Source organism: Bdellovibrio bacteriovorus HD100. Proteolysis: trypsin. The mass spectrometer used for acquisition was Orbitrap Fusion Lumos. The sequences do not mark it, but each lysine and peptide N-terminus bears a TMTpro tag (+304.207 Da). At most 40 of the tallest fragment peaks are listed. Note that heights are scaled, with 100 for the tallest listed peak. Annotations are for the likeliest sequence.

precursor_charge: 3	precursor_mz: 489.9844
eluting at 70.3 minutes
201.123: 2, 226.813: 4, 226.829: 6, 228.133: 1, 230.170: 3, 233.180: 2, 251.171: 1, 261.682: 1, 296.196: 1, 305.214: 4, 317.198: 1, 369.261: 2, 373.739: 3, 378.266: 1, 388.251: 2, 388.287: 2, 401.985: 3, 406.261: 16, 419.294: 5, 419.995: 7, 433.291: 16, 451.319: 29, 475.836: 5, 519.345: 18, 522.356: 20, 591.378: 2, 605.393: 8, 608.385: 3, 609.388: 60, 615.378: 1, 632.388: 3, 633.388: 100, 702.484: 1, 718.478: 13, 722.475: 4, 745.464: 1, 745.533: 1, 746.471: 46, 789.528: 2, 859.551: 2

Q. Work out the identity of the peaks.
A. 451.319 (y1 +K); 522.356 (y2 +A); 261.682 (y2++); 609.388 (y3 +S); 722.475 (y4 +I); 406.261 (b1 +T); 519.345 (b2 +L); 633.388 (b3 +N); 746.471 (b4 +L); 859.551 (b5 +I); 591.378 (y3-H2O); 296.196 (y3-H2O++); 615.378 (b3-H2O); 378.266 (a1); 605.393 (a3); 718.478 (a4); 201.123 (IS internal); 228.133 (LN internal); 305.214 (intact tag)

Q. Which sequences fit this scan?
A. TLNLISAK
Assignment confidence: almost certain

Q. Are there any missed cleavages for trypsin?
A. No missed cleavages.

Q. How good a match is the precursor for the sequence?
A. Against the calculated m/z of 489.9845, the error is -0.3 ppm.